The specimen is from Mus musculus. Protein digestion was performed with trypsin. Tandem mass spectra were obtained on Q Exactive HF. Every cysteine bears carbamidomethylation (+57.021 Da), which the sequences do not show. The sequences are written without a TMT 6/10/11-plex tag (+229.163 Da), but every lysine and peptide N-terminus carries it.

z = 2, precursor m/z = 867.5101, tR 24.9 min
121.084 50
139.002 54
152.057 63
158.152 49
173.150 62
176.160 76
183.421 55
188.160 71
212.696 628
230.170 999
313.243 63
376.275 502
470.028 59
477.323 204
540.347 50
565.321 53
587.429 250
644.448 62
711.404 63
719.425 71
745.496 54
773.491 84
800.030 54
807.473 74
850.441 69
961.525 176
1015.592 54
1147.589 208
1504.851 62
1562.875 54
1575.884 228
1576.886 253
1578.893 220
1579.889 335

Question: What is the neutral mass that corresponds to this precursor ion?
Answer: It comes to 1733.006 Da, via (m/z − 1.00728) × 2.

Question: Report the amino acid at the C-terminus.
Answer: K, lysine.

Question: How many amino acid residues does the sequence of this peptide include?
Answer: Length: 10 residues.

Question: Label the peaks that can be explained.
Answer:
- 376.28: y1
- 477.32: y2
- 719.43: y4
- 961.53: y7
- 1147.59: y9
- 587.43: b1
- 644.45: b2
- 773.49: b3
- 1015.59: b6
- 565.32: b7++
- 745.50: a3
- 230.17: intact tag

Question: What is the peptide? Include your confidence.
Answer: KGEGGQNQTK
Assignment confidence: 99%
Other candidates: none

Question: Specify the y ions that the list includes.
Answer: y1, y2, y4, y7 and y9.

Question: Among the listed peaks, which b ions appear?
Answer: b1, b2, b3, b6 and b7.

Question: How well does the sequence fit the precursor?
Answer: Calc. m/z 867.5093, error +0.9 ppm.